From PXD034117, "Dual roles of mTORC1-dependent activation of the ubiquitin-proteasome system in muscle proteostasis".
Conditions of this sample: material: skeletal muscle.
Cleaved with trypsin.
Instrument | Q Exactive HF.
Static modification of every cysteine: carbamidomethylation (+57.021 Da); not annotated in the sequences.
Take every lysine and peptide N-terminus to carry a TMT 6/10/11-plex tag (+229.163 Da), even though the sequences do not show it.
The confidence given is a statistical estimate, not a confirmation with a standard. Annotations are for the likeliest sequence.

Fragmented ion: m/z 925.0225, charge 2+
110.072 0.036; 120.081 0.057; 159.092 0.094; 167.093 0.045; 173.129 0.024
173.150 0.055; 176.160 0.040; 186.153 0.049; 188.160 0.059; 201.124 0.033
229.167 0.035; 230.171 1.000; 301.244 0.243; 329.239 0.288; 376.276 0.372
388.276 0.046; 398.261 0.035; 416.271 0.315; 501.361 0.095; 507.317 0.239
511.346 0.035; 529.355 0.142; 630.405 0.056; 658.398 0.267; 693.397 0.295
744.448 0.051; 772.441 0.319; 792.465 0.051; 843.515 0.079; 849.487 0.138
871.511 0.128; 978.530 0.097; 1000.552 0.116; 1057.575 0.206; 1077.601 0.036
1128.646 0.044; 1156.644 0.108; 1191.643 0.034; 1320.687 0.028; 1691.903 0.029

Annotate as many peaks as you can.
159.092  imm W
173.129  internal-SL-28
201.124  internal-SL
230.171  intact tag
301.244  a1
329.239  b1
376.276  y1
388.276  a2
398.261  b2-18
416.271  b2
501.361  a3
507.317  y2
511.346  b3-18
529.355  b3
630.405  a4
658.398  b4
693.397  y3
744.448  a5
772.441  b5
792.465  y4
843.515  a6
849.487  y5
871.511  b6
978.530  y6
1000.552  b7
1057.575  b8
1077.601  y7
1128.646  a9
1156.644  b9
1191.643  y8
1320.687  y9

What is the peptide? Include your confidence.
VSLENVEGVWMK
Estimated confidence: high
Competing matches: none in contention

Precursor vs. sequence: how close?
Referenced to the computed m/z of 925.0183, the error is +4.5 ppm.

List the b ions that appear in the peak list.
b1, b2, b3, b4, b5, b6, b7, b8 and b9.

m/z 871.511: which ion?
m/z 871.511 is labelled b6, which refers to the first 6 residues (VSLENV), charge 1+.

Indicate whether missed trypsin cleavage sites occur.
There are none.